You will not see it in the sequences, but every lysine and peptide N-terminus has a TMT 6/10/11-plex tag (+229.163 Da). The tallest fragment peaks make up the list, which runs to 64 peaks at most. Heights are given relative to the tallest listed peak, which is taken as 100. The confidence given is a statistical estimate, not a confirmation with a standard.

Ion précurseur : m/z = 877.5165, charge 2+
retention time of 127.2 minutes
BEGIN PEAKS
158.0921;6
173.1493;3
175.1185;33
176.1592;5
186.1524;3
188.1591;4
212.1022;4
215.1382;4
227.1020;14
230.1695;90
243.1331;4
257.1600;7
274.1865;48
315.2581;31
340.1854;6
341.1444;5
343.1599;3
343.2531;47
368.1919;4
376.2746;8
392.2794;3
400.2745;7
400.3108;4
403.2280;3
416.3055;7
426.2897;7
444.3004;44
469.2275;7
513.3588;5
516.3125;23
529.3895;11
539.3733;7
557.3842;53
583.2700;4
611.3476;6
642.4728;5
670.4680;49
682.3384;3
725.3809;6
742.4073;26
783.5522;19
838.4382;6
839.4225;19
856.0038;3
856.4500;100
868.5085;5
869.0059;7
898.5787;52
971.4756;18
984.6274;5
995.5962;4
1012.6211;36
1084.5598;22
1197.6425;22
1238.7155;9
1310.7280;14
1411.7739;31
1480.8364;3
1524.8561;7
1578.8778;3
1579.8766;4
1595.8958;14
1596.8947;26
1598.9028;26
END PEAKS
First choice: LTLLLDNPELEVR
Chance of being right: 99%
Could also be: none close
Modifications: only the fixed ones | Explained intensity: 87% | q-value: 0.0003 | Protein's organism: Drosophila melanogaster | Precursor neutral mass: 1753.018 Da
Assigned peaks:
BEGIN PEAKS
158.0921;6 = y1-NH3
173.1493;3 = ?
175.1185;33 = y1
176.1592;5 = ?
186.1524;3 = ?
188.1591;4 = ?
212.1022;4 = NP internal
215.1382;4 = TL internal
227.1020;14 = PE internal
230.1695;90 = cleaved tag
243.1331;4 = EL internal
257.1600;7 = y2-NH3
274.1865;48 = y2
315.2581;31 = a1
340.1854;6 = PEL internal
341.1444;5 = NPE internal
343.1599;3 = LDN internal
343.2531;47 = b1
368.1919;4 = ?
376.2746;8 = ?
392.2794;3 = ?
400.2745;7 = ?
400.3108;4 = ?
403.2280;3 = y3
416.3055;7 = a2
426.2897;7 = b2-H2O
444.3004;44 = b2
469.2275;7 = PELE internal
513.3588;5 = ?
516.3125;23 = y4
529.3895;11 = a3
539.3733;7 = b3-H2O
557.3842;53 = b3
583.2700;4 = ?
611.3476;6 = ?
642.4728;5 = a4
670.4680;49 = b4
682.3384;3 = ?
725.3809;6 = y6-NH3
742.4073;26 = y6
783.5522;19 = b5
838.4382;6 = y7-H2O
839.4225;19 = y7-NH3
856.0038;3 = ?
856.4500;100 = y7
868.5085;5 = prec-H2O²⁺
869.0059;7 = prec-NH3²⁺
898.5787;52 = b6
971.4756;18 = y8
984.6274;5 = a7
995.5962;4 = b7-NH3
1012.6211;36 = b7
1084.5598;22 = y9
1197.6425;22 = y10
1238.7155;9 = b9
1310.7280;14 = y11
1411.7739;31 = y12
1480.8364;3 = b11
1524.8561;7 = ?
1578.8778;3 = ?
1579.8766;4 = ?
1595.8958;14 = ?
1596.8947;26 = ?
1598.9028;26 = ?
END PEAKS

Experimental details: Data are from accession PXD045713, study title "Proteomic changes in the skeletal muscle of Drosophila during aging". organism=Drosophila melanogaster. Sample conditions: run type: fraction series; strain: w1118; material: thorax (skeletal muscle), male; mixed conditions: age 1 week and 8 weeks; fraction: 4. Digestion enzyme: trypsin. Peptides were fragmented with HCD and the spectra were recorded on Orbitrap Fusion.